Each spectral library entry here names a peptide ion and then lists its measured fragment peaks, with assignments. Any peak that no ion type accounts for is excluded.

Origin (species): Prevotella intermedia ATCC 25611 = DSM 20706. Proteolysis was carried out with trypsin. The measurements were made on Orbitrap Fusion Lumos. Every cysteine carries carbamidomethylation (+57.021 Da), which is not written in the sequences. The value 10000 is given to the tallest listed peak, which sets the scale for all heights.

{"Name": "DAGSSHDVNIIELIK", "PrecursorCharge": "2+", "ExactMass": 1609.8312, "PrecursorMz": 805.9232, "peakList": [[110.071,1172,"H immonium"],[129.102,2460,"y1-H2O"],[130.086,1859,"y1-NH3"],[147.113,5325,"y1"],[187.071,1333,"b2"],[225.098,610,"internal SH"],[243.134,1453,"internal IE"],[244.093,1409,"b3"],[260.197,4208,"y2"],[356.218,675,"internal IIE"],[373.282,2580,"y3"],[442.182,796,"b9 2+"],[498.723,3790,"b10 2+"],[502.324,1996,"y4"],[527.221,1538,"a6"],[537.206,846,"b6-H2O"],[555.216,1107,"b6"],[555.265,1507,"b11 2+"],[597.349,2964,"y10 2+"],[615.409,1738,"y5"],[619.786,2457,"b12 2+"],[640.865,1493,"y11 2+"],[670.244,3725,"b7"],[684.376,922,"y12 2+"],[712.894,1788,"y13 2+"],[748.410,1732,"y14 2+"],[769.313,3173,"b8"],[796.920,1228,"precursor-H2O 2+"],[797.418,1428,"precursor-NH3 2+"],[842.534,1438,"y7"],[883.355,5578,"b9"],[941.605,1801,"y8"],[968.445,994,"a10"],[978.427,864,"b10-H2O"],[996.439,10000,"b10"],[1056.630,4241,"y9"],[1109.523,3166,"b11"],[1193.688,2272,"y10"],[1221.548,1018,"b12-NH3"],[1238.565,6852,"b12"],[1351.651,3648,"b13"],[1464.739,673,"b14"]]}
Estimated confidence: 0.99

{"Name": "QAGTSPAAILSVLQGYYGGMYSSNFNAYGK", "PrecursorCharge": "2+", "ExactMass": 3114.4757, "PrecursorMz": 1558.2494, "peakList": [[136.076,1245,"Y immonium"],[169.097,1763,"internal PA"],[200.103,1335,"b2"],[204.134,3730,"y2"],[240.135,6270,"internal PAA"],[327.167,2426,"internal SPAA"],[353.219,5190,"internal PAAI"],[367.198,5244,"y3"],[427.194,1843,"b5-H2O"],[428.179,1841,"b5-NH3"],[438.235,3015,"y4"],[445.204,1329,"b5"],[466.304,3599,"internal PAAIL"],[552.279,4280,"y5"],[553.336,3369,"internal PAAILS"],[595.286,1964,"b7-H2O"],[596.269,5493,"b7-NH3"],[613.292,1470,"b7"],[666.322,3838,"b8-H2O"],[667.307,10000,"b8-NH3"],[684.332,2617,"b8"],[699.347,3323,"y6"],[779.407,3240,"b9-H2O"],[780.391,6221,"b9-NH3"],[797.416,2834,"b9"],[813.391,4575,"y7"],[892.490,2354,"b10-H2O"],[893.480,2279,"b10-NH3"],[900.422,4194,"y8"],[910.503,1976,"b10"],[970.432,1281,"y9-NH3"],[979.523,1633,"b11-H2O"],[987.455,6060,"y9"],[1078.591,2092,"b12-H2O"],[1150.517,5371,"y10"],[1338.576,3311,"y12"],[1395.597,6899,"y13"],[1778.744,5308,"y16"],[1889.784,1627,"y17-NH3"]]}
Estimated confidence: 0.99

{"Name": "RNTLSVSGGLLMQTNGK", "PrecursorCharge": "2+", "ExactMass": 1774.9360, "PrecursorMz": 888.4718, "peakList": [[129.102,7117,"y1-H2O"],[147.113,3724,"y1"],[204.134,9129,"y2"],[301.150,5202,"y3-NH3"],[318.177,6080,"y3"],[402.197,6166,"y4-NH3"],[419.225,4926,"y4"],[472.255,3988,"y9-H2O 2+"],[530.256,4196,"y5-NH3"],[547.284,3629,"y5"],[671.386,3433,"b6"],[815.427,3706,"b8"],[872.449,5104,"b9"],[879.471,4006,"precursor-H2O 2+"],[879.957,10000,"precursor-NH3 2+"],[985.539,9546,"b10"],[1098.620,9227,"b11"],[1229.665,8890,"b12"],[1357.716,4429,"b13"],[1358.728,5564,"b13 isotope"]]}
Estimated confidence: 0.99